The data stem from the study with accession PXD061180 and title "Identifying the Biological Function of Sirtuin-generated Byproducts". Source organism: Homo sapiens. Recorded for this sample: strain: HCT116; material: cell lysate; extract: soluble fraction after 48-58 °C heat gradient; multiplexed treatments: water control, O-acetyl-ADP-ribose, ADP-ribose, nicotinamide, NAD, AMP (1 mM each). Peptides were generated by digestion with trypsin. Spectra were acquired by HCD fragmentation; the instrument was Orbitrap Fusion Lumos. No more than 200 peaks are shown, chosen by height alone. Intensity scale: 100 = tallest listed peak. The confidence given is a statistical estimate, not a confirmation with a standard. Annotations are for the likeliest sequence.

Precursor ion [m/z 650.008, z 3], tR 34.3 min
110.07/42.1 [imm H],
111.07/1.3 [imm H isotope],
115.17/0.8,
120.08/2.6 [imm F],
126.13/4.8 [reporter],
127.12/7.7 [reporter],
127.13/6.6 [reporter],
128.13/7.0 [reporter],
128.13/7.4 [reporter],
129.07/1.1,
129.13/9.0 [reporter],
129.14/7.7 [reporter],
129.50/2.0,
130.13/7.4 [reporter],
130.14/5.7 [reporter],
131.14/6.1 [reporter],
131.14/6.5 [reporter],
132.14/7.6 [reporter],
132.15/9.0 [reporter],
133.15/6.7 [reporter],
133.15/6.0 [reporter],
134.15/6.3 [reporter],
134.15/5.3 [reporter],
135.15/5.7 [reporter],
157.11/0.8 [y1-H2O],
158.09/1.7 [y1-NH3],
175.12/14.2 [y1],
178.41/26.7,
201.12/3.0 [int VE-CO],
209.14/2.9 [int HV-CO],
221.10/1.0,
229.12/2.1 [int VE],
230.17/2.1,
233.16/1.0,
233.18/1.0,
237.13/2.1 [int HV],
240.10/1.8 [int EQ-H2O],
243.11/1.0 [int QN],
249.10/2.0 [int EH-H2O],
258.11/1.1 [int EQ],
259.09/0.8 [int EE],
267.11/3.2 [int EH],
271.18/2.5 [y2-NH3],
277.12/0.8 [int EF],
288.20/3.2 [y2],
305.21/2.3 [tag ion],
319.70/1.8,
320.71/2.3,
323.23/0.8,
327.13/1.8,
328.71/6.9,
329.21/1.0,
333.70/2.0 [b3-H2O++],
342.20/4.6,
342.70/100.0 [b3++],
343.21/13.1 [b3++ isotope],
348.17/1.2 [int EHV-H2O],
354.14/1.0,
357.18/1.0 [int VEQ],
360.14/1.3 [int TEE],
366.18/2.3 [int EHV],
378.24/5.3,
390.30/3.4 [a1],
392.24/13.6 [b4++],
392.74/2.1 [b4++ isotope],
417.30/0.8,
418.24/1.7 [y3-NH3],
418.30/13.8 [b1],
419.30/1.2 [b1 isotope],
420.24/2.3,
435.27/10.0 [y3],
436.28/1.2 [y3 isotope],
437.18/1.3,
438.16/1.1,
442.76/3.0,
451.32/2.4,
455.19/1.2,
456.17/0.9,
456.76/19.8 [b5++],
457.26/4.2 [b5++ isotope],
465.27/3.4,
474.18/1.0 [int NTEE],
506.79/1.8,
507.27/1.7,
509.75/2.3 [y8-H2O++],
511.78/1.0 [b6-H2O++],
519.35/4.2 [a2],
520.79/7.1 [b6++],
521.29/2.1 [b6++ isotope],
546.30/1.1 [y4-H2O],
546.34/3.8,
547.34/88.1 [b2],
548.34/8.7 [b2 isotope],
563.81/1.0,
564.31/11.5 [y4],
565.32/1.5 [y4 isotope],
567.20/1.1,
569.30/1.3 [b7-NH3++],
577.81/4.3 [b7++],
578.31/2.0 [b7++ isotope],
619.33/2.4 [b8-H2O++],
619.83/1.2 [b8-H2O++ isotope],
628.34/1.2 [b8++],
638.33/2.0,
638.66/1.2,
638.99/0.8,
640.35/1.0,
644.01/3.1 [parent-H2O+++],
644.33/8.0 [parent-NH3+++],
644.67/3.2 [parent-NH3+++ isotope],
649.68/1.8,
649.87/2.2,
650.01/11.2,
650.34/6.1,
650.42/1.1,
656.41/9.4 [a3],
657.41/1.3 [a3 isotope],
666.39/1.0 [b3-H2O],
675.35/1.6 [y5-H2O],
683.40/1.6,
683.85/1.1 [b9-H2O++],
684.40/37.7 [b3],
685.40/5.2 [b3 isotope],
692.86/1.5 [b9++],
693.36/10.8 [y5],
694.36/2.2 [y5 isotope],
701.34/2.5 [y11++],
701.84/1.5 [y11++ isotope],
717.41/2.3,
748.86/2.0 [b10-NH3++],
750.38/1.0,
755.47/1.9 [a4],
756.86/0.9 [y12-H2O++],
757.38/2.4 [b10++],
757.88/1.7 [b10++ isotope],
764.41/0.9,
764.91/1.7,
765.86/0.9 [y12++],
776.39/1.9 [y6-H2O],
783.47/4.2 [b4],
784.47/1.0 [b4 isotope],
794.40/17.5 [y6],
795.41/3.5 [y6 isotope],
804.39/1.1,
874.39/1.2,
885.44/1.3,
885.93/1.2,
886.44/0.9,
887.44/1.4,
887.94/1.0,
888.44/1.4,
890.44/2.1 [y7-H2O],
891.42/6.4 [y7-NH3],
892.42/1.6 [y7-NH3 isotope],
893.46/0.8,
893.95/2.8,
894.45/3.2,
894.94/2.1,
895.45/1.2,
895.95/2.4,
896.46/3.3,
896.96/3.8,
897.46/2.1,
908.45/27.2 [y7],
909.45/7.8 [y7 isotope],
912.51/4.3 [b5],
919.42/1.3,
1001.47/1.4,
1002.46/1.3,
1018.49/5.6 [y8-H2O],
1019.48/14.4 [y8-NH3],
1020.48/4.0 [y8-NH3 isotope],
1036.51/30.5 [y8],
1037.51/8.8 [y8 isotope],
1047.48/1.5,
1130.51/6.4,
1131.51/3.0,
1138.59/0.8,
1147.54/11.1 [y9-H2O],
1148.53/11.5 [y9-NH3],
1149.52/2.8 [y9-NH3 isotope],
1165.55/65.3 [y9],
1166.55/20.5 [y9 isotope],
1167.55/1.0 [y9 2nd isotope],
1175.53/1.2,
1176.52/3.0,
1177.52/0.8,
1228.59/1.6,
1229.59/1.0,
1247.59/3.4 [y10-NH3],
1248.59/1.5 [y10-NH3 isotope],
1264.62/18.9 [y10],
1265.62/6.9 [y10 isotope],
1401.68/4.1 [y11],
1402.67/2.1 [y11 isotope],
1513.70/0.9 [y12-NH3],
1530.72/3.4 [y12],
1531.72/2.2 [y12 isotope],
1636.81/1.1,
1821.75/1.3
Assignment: [TMTpro]-IEHVEQNTEEFLR (confidence 99%)
Chemical formula: C79[13C]7H135N21[15N]2O28
Matched intensity: 84%
Bonds covered: 12 of 12
From protein: Protein mono-ADP-ribosyltransferase PARP4 (PARP4, Q9UKK3)
Residues: 382-394
Taxon: Homo sapiens
Order not shown by the fragments: none